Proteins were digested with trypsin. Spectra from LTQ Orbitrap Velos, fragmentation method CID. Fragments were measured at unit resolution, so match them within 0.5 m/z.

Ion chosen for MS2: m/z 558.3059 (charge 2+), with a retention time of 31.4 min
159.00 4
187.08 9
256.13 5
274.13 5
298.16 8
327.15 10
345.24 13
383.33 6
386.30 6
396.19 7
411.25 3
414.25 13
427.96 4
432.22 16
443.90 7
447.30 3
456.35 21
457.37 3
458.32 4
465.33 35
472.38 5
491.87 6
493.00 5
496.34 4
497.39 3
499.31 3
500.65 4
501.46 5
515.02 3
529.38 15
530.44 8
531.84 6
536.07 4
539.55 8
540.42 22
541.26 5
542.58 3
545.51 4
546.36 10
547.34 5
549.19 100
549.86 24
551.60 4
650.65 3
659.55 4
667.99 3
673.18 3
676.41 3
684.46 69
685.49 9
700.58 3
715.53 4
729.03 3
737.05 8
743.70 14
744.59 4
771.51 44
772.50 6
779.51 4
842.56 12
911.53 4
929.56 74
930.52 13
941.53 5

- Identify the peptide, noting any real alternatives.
  SVSASPELGIR (very strong)

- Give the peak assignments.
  {"b2": 187.08, "b3-H2O": 256.13, "b3": 274.13, "b4-H2O": 327.15, "b4 or y3": 345.24, "b5-H2O": 414.25, "b5": 432.22, "y9-H2O++": 456.35, "y4": 458.32, "y9++": 465.33, "b6": 529.38, "precursor-H2O++": 549.19, "y6": 684.46, "y6 13C": 685.49, "y7": 771.51, "y7 13C": 772.50, "y8": 842.56, "y9-H2O": 911.53, "y9": 929.56, "y9 13C": 930.52, "b10": 941.53}

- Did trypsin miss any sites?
  No, none.

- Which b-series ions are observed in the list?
  b2, b3, b5, b6 and b10.